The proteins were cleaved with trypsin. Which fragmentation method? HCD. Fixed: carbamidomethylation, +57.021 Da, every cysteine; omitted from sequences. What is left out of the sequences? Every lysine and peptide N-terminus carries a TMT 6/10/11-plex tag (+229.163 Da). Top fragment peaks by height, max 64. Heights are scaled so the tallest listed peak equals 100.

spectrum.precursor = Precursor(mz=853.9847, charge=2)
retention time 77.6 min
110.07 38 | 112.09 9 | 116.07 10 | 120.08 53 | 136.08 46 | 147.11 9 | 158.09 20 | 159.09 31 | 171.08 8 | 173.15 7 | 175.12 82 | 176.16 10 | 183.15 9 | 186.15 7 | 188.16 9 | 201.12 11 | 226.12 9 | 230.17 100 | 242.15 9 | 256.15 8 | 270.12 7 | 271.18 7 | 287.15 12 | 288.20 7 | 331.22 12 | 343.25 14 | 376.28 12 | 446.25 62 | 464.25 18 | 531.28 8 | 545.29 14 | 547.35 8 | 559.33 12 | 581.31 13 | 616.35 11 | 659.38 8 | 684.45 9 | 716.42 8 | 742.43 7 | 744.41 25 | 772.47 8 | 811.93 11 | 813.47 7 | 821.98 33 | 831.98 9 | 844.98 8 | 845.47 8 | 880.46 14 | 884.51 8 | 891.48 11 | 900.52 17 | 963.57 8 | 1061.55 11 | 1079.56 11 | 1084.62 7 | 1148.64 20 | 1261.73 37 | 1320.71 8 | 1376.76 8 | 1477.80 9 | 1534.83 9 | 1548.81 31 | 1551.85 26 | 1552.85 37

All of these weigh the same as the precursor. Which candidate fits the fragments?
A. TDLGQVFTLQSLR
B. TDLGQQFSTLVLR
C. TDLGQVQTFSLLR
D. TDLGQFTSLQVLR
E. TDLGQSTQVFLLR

Option D: TDLGQFTSLQVLR. The b and y ions that match come to 11 for A, 12 for B, 11 for C, 14 for D and 11 for E.

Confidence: almost certain, 99%
Assignments: imm. R-NH3 112.09 | imm. F 120.08 | y1-NH3 158.09 | y1 175.12 | tag ion 230.17 | y2-NH3 271.18 | y2 288.20 | b1 331.22 | b2 446.25 | b3 559.33 | b4 616.35 | a5 716.42 | b5 744.41 | precursor-H2O(2+) 844.98 | precursor-NH3(2+) 845.47 | b6 891.48 | y8 963.57 | b8-H2O 1061.55 | b8 1079.56 | y10 1148.64 | y11 1261.73 | b10 1320.71 | y12 1376.76